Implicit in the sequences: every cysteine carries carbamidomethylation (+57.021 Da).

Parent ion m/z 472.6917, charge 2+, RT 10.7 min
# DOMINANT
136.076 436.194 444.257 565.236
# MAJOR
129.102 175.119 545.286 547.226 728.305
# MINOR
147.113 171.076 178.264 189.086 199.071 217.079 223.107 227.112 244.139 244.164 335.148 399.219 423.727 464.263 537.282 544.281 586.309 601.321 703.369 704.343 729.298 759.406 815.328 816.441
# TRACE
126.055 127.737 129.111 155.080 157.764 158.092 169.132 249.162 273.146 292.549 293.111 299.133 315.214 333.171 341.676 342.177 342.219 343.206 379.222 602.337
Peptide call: ESYETCR
Confidence: secure, 99%
Modified residues: only the fixed ones | Calculated mass: 943.3705 Da | Mass error: -1.8 ppm | Matched intensity: 44% | Cleavages seen: 6 of 6 | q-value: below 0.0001 | Measured neutral mass: 943.369 Da
Annotated peaks: 129.11 [Imm-R], 136.08 [Imm-Y], 158.09 [y1-NH3], 175.12 [y1], 189.09 [a2], 199.07 [b2-H2O], 217.08 [b2], 293.11 [internal YE], 335.15 [y2], 436.19 [y3], 547.23 [y4-H2O], 565.24 [y4], 728.31 [y5], 815.33 [y6]

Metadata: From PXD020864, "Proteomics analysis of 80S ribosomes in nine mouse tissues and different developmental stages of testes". Source organism: Mus musculus. The study profiles the protein composition of 80S monosomes purified from nine adult mouse tissues to look for tissue-specific ribosome heterogeneity. It also profiles testes at 1, 2, 3 and 4 weeks after birth to follow ribosome composition during testis development. For digestion, trypsin was used. Mass spectrometer: Orbitrap Fusion Lumos. Fragmentation method: HCD.